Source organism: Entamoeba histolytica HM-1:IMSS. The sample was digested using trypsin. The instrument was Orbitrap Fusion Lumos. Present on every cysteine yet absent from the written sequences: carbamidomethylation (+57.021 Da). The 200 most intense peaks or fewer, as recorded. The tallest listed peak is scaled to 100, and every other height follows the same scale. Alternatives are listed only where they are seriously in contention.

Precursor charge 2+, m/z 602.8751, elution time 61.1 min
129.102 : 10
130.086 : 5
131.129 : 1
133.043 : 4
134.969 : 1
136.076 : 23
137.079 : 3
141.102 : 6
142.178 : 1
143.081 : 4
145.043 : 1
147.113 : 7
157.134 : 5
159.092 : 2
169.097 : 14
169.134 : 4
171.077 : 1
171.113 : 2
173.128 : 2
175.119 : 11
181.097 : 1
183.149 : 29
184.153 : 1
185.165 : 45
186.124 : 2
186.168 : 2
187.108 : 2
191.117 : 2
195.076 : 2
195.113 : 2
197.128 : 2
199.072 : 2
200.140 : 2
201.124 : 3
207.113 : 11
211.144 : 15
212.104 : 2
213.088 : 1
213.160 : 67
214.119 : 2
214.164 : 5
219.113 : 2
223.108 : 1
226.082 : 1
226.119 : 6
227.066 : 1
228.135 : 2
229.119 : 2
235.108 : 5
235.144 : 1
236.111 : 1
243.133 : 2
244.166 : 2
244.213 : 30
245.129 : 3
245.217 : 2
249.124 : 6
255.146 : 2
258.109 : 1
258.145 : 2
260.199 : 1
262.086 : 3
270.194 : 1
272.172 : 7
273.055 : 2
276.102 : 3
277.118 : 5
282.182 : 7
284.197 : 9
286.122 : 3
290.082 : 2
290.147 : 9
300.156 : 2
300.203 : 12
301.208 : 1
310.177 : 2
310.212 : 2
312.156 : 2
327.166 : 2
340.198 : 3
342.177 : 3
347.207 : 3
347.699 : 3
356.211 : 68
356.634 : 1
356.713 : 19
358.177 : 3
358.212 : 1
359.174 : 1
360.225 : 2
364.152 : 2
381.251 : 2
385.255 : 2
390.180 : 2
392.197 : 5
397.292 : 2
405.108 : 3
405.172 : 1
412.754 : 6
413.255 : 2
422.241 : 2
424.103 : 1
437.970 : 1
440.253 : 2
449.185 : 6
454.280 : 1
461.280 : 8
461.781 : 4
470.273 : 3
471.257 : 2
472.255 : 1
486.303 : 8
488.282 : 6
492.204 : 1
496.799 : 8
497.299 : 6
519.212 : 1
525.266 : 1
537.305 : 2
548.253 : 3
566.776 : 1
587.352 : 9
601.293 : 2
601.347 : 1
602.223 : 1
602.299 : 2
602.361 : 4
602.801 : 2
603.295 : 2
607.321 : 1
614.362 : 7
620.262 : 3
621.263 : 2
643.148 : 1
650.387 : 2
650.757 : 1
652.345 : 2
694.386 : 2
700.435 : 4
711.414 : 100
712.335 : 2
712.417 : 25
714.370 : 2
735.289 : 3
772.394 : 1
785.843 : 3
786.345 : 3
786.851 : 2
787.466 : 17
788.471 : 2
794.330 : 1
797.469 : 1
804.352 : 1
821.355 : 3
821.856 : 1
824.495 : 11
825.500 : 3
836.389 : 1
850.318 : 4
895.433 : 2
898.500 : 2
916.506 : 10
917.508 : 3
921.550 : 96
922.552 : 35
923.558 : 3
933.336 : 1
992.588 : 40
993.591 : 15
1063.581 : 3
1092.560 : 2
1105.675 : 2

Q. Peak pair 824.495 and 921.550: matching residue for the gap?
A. Gap of 97.055 observed, consistent with residue mass 97.053 for proline (P).

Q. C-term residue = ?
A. Arginine (R)

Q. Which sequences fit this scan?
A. VLAPLPQTIPR
Chance of being right: 99%

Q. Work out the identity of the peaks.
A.
m/z 711.414: y6
m/z 921.550: y8
m/z 356.211: y6(2+)
m/z 213.160: b2
m/z 185.165: a2
m/z 992.588: y9
m/z 922.552: y8 isotope
m/z 183.149: internal-PL-28
m/z 712.417: y6 isotope
m/z 356.713: y6(2+) isotope
m/z 993.591: y9 isotope
m/z 211.144: internal-PL
m/z 169.097: internal-AP
m/z 175.119: y1
m/z 824.495: y7
m/z 284.197: b3
m/z 486.303: y4
m/z 496.799: y9(2+)
m/z 461.280: y8(2+)
m/z 614.362: y5
m/z 282.182: internal-LAP
m/z 272.172: y2
m/z 141.102: internal-AP-28
m/z 226.119: internal-PQ
m/z 412.754: y7(2+)
m/z 488.282: y9-17(2+)
m/z 497.299: y9(2+) isotope
m/z 214.164: b2 isotope
m/z 461.781: y8(2+) isotope
m/z 825.500: y7 isotope
m/z 347.699: y6-17(2+)
m/z 347.207: y6-18(2+)
m/z 923.558: y8 2nd isotope
m/z 1105.675: y10
m/z 255.146: y2-17
m/z 186.168: a2 isotope
m/z 440.253: internal-LPQT
m/z 413.255: y7(2+) isotope
m/z 381.251: b4
m/z 385.255: y3
m/z 694.386: y6-17
m/z 650.387: internal-PLPQTI
m/z 537.305: internal-PLPQT
m/z 327.166: internal-PQT
m/z 184.153: internal-PL-28 isotope
Looks chimeric with: AAFESLVQNVK, charge 2, m/z 603.33; its peaks: b2 143.081, y1 147.113, y3 360.225, y5 587.352, y6 700.435, y7 787.466, y8 916.506, y9 1063.581